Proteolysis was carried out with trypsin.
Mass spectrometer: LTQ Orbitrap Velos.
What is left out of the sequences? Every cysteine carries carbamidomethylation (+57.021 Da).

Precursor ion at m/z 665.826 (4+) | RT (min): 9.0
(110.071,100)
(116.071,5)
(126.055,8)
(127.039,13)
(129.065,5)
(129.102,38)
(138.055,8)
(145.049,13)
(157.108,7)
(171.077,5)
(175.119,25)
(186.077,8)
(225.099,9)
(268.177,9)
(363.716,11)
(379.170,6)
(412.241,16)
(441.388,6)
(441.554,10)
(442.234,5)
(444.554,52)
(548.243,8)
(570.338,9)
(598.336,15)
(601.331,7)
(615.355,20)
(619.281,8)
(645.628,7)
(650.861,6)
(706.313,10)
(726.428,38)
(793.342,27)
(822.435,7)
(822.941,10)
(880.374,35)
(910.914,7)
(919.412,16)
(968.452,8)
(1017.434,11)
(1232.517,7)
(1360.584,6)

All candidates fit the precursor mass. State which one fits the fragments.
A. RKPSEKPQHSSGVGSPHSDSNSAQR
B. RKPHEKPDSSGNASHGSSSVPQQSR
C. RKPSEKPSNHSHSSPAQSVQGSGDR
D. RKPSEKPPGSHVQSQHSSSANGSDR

The peptide is RKPSEKPPGSHVQSQHSSSANGSDR (D).

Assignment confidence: confident, 99%
Peak identities: 175.12 [y1]; 548.24 [y5]; 619.28 [y6]; 706.31 [y7]; 793.34 [y8]; 880.37 [y9]; 1017.43 [y10]; 1232.52 [y12]; 1360.58 [y13]; 919.41 [y18²⁺]; 645.63 [y19³⁺]; 598.34 [b5]; 726.43 [b6]; 363.72 [b6²⁺]; 412.24 [b7²⁺]; 601.33 [b11²⁺]; 650.86 [b12²⁺]; 822.44 [b15²⁺]; 157.11 [y1-H2O]; 268.18 [b2-NH3]; 570.34 [a5]; 225.10 [internal-SH]; 379.17 [internal-PGSH]; 110.07 [H immonium]; 822.94 [b15²⁺ iso1]